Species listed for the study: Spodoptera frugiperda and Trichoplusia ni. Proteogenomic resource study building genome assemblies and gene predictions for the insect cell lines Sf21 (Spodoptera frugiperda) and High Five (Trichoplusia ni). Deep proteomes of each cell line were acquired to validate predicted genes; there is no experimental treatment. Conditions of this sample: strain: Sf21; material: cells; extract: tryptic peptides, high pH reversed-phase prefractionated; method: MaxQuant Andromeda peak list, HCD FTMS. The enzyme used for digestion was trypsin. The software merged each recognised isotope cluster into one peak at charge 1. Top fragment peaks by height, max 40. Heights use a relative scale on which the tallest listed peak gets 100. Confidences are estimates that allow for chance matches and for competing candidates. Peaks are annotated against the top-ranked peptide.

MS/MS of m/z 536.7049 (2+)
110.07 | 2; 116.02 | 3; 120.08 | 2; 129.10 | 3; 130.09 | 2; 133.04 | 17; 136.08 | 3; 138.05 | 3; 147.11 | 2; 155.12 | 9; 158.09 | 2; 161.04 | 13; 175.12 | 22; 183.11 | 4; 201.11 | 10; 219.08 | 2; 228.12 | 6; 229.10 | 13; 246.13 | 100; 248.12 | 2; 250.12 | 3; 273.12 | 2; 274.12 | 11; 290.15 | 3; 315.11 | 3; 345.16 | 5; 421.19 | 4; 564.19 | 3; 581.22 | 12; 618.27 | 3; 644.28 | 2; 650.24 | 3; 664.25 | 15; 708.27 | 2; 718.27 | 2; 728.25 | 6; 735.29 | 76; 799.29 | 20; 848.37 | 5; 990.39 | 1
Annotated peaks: y1+ at 175.12, y2+ at 290.15, y3+ at 421.19, y4+ at 581.22, y5+ at 728.25, y6+ at 799.29, b2+ at 274.12, b3+ at 345.16, y1-NH3+ at 158.09, y2-NH3+ at 273.12, y4-NH3+ at 564.19, y5-CH4SO+ at 664.25, y6-CH4SO+ at 735.29, y7-CH4SO+ at 848.37, a1+ at 133.04, a2+ at 246.13, int. AM(+15.99) at 219.08
Ranking:
  C(+57.02)IAM(+15.99)C(+57.02)MDR (confidence 0.99)
Chemical formula: C39H69N13O14S4; Calculated mass: 1071.3970 Da; Precursor mass error: -1.6 ppm; Share of listed intensity explained: 76%; Backbone bonds with an ion: 6 of 7; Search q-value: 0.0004; Observed mass: 1071.395 Da